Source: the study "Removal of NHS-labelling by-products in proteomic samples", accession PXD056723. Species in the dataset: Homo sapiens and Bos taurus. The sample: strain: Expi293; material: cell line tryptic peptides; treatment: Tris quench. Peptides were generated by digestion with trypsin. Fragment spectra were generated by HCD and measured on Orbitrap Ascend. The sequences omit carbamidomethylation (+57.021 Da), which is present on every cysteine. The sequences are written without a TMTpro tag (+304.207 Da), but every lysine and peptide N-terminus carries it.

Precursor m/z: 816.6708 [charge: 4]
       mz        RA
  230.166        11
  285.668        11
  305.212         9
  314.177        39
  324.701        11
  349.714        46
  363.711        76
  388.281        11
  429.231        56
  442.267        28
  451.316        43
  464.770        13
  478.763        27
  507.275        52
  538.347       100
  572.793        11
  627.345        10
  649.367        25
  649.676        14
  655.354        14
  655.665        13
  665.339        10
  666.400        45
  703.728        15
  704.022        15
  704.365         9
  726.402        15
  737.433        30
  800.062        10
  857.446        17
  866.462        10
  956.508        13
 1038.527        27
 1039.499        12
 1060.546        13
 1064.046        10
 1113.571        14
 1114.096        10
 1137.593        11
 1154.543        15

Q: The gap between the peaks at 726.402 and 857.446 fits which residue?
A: For a gap of 131.044, the match is methionine (M), with residue mass 131.040.

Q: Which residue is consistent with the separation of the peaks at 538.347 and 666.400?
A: The gap comes to 128.053. The residue that fits is glutamine (Q), residue mass 128.059.

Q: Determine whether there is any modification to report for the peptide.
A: No.

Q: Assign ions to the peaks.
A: {"y2": 538.347, "b4^2+": 363.711, "b5^2+": 429.231, "b7^2+": 507.275, "y3": 666.400, "y1": 451.316, "b3^2+": 314.177, "y4": 737.433, "b1": 442.267, "y7": 1038.527, "b6^2+": 478.763, "y3-17": 649.367, "b5": 857.446, "b4": 726.402, "b15^2+": 1113.571, "y14^2+": 1060.546, "b6": 956.508, "b8^2+": 572.793, "y3-18^2+": 324.701, "b2^2+": 285.668, "y8": 1137.593, "b17^3+": 800.062, "b3": 627.345, "b14^2+": 1064.046, "b10^2+": 665.339, "cleaved tag": 305.212}

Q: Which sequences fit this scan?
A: HQGVMVGMGQKDSYVGDEAQSK, 99%